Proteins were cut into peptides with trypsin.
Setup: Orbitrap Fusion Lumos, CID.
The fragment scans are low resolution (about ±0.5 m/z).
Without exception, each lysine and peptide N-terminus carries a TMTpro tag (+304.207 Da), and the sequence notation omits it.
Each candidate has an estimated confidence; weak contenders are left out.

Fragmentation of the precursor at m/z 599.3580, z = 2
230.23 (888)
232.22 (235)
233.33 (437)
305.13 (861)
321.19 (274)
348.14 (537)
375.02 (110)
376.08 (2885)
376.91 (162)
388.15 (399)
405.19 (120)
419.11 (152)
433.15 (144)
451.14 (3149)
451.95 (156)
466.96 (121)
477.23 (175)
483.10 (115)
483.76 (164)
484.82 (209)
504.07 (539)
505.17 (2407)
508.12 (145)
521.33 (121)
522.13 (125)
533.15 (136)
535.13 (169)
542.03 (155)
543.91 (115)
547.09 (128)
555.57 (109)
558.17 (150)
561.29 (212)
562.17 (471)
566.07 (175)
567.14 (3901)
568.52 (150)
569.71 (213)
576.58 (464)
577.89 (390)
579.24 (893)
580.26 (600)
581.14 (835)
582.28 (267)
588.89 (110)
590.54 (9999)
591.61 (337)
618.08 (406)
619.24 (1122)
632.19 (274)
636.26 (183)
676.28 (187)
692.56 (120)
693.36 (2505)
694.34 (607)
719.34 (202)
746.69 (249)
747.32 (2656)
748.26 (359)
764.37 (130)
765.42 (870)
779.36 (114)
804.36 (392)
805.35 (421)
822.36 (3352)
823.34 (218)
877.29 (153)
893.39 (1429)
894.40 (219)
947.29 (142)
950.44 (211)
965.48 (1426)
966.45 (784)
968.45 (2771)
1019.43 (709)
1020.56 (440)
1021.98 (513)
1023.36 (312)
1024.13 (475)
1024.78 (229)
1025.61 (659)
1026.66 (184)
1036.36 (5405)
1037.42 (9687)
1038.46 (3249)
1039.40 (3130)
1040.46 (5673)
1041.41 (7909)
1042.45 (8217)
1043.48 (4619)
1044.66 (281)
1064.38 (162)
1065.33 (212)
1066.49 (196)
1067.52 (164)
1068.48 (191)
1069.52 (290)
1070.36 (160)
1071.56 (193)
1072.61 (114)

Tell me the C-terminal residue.
Lysine, written K.

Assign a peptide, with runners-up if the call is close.
AEGGGAK - 98%

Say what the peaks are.
348.14: a1
376.08: b1
376.91: b1 iso1
451.14: y1
451.95: y1 iso1
505.17: b2
561.29: y3-H2O
562.17: b3
579.24: y3
590.54: prec-H2O++
619.24: b4
693.36: y5
694.34: y5 iso1
719.34: a6
747.32: b6
748.26: b6 iso1
804.36: y6-H2O
805.35: y6-NH3
822.36: y6
823.34: y6 iso1